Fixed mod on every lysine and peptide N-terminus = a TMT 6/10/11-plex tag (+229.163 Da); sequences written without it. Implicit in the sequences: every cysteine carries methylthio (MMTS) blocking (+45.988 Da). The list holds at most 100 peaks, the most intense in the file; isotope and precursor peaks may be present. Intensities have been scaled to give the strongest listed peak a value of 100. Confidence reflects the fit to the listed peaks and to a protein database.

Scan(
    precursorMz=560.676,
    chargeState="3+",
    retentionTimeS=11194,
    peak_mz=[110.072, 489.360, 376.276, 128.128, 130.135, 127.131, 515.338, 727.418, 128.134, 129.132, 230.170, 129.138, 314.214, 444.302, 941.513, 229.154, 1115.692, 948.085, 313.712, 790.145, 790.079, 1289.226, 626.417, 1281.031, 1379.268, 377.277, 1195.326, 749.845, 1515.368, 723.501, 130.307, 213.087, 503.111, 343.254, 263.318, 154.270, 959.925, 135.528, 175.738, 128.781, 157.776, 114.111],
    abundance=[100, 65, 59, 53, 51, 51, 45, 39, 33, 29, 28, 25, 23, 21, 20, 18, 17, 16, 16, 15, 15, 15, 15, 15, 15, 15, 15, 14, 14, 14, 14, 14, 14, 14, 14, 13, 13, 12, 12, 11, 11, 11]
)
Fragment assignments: 376.276: y1 +K, 489.360: y2 +L, 626.417: y3 +H, 313.712: y3^2, 343.254: b1 +L, 444.302: b2 +T, 515.338: b3 +A, 727.418: b5 +PD, 941.513: b7 +VD, 213.087: PD internal, 110.072: imm H, 230.170: cleaved tag, 127.131: tag reporter, 128.128: tag reporter, 128.134: tag reporter, 129.132: tag reporter, 129.138: tag reporter, 130.135: tag reporter, 377.277: y1 isotope
Candidate sequences:
1) LTAPDVDLHLK	near certain, 99%
Modified residues: only the fixed ones
Calculated monoisotopic mass: 1679.0024 Da
Share of listed intensity explained: 68%
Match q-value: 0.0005
Residues whose order the peaks leave open: P4-D5, V6-D7

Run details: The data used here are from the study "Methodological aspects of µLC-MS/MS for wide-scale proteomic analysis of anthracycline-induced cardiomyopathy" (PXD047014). The sample originates from Oryctolagus cuniculus. Experimental condition: strain: New Zealand White; material: left ventricular myocardium; tmt channels: daunorubicin-treated and saline control, 3 animals each. Digestion was done with trypsin. Peptides were fragmented with HCD and the spectra were recorded on Q Exactive.